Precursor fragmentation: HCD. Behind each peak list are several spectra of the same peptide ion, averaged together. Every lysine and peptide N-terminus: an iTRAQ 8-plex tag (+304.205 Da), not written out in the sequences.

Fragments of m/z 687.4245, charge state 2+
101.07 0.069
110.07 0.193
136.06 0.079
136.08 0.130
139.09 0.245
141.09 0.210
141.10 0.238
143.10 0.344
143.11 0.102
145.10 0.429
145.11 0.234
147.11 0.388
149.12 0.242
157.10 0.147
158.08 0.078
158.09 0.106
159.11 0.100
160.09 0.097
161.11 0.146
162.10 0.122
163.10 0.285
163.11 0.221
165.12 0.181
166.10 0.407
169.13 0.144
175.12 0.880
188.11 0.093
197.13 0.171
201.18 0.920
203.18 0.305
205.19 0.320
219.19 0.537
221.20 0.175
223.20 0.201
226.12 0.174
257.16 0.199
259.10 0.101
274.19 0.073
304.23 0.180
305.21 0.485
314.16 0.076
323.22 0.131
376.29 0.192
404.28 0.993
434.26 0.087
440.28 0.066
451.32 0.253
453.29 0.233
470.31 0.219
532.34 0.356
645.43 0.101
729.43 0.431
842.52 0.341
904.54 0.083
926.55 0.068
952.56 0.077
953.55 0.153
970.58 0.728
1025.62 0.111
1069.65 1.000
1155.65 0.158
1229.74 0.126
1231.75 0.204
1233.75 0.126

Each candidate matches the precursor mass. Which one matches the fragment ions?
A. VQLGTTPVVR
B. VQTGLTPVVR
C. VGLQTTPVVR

Answer A: VQLGTTPVVR. The b and y ion matches total 10 for A, 8 for B and 6 for C.

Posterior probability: 99%
Peak annotations:
175.12  y1 +R
274.19  y2 +V
470.31  y4 +PV
729.43  y7 +GTT
842.52  y8 +L
970.58  y9 +Q
404.28  b1 +V
532.34  b2 +Q
645.43  b3 +L
904.54  b6 +GTT
158.09  y1-NH3
257.16  y2-NH3
453.29  y4-NH3
952.56  y9-H2O
953.55  y9-NH3
376.29  a1
101.07  imm(Q)
305.21  whole tag